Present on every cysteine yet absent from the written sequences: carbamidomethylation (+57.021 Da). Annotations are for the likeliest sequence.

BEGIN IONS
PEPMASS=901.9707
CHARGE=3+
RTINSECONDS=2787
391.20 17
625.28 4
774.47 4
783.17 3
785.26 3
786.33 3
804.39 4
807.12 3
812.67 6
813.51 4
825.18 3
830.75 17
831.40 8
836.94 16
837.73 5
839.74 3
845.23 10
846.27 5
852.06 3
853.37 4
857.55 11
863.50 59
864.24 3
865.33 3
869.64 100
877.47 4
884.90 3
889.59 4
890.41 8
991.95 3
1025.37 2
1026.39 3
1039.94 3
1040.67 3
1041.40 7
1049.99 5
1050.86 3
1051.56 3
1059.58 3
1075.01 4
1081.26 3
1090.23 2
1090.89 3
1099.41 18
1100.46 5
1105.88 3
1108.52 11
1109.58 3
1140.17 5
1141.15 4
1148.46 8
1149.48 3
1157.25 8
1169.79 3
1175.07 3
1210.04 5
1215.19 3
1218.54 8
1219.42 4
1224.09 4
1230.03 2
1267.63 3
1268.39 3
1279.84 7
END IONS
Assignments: 391.20 -> y3, 625.28 -> y5, 785.26 -> y6, 1081.26 -> y8, 1049.99 -> y16++, 1224.09 -> y19++, 845.23 -> y20+++, 1025.37 -> b9, 831.40 -> y13-H2O++, 1175.07 -> y19-H3PO4++, 1218.54 -> y20-H3PO4++, 1108.52 -> b19-H3PO4++, 1148.46 -> b19-H2O++, 869.64 -> p-H3PO4+++
Peptide call: AVSGYQS[Phospho]HDDSS[Phospho]DNS[Phospho]ECSFPFK, 0.15 / AVSGYQS[Phospho]HDDS[Phospho]SDNS[Phospho]ECSFPFK, 0.15 / AVSGYQS[Phospho]HDDS[Phospho]S[Phospho]DNSECSFPFK, 0.05 / AVSGY[Phospho]QSHDDS[Phospho]SDNS[Phospho]ECSFPFK, 0.05
Localization is not certain.
Neutral mass: 2702.890 Da

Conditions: organism=Mus musculus. Conditions of this sample: run type: fraction series; material: testis; extract: phosphopeptides, SCX-IMAC enrichment; fraction: 2. Protease: trypsin. Acquisition: CID on LTQ Orbitrap. Low-resolution MS/MS; allow 0.5 m/z on fragment masses.